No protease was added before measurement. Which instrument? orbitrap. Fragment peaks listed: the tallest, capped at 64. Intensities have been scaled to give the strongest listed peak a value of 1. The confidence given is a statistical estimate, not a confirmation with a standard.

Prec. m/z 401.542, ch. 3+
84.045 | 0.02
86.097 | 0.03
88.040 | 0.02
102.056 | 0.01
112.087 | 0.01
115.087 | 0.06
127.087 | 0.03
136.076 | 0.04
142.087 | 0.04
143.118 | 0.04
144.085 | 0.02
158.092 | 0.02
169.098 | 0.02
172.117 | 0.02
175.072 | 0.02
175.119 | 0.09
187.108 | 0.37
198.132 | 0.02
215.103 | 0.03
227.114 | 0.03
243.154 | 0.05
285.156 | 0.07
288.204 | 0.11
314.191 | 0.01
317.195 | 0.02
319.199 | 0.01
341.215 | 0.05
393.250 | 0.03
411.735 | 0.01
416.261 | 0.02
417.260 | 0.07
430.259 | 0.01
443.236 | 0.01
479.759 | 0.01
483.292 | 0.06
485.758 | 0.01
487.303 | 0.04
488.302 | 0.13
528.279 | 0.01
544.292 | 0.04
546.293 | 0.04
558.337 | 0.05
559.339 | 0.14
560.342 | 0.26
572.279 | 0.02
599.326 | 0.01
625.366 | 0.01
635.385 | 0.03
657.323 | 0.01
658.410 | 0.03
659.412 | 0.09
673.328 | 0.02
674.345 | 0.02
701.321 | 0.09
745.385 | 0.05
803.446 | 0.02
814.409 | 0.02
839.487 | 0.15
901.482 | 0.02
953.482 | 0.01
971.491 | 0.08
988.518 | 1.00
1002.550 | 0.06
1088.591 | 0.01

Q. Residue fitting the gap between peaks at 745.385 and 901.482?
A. Measured gap 156.097 versus residue mass 156.101: a match to arginine (R).

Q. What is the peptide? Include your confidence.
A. DVSRAQEELR
How sure: very strong, 99%
Other contenders: none

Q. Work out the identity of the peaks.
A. 84.045 = E-H2O immonium; 86.097 = L/I immonium; 88.040 = a_1; 102.056 = E immonium; 112.087 = R-NH3 immonium; 158.092 = y_1-NH3; 175.119 = y_1; 187.108 = a_2; 215.103 = b_2; 288.204 = y_2; 443.236 = internal SRAQ; 485.758 = y_8-H2O^2+; 528.279 = y_4-H2O; 544.292 = y_9^2+; 546.293 = y_4; 657.323 = b_6; 674.345 = y_5; 745.385 = y_6; 901.482 = y_7; 971.491 = y_8-NH3; 988.518 = y_8
Probably mixed in: AAVAAVAAR (2+, m/z 400.24): 317.195 = y_3; 416.261 = y_4; 483.292 = b_6; 487.303 = y_5; 558.337 = y_6; 625.366 = b_8